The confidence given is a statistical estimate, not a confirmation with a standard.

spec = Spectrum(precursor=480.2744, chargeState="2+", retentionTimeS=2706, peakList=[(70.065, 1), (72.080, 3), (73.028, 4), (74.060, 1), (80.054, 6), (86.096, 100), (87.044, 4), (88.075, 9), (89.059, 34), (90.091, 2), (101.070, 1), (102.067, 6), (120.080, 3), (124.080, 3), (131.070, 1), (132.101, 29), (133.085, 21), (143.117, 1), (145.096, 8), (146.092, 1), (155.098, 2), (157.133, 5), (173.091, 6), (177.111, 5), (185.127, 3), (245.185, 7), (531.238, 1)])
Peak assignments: 132.10 is y1, 245.19 is y2, 173.09 is b2, 531.24 is b6, 74.06 is a1, 145.10 is a2, 157.13 is int(IA-CO), 185.13 is int(IA), 72.08 is imm. V, 86.10 is imm. L/I
Best match: TAVDSGIALL [weak]

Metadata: Conditions of this sample: genotype: wild type. Protease used: trypsin. Fragment ions were generated by HCD.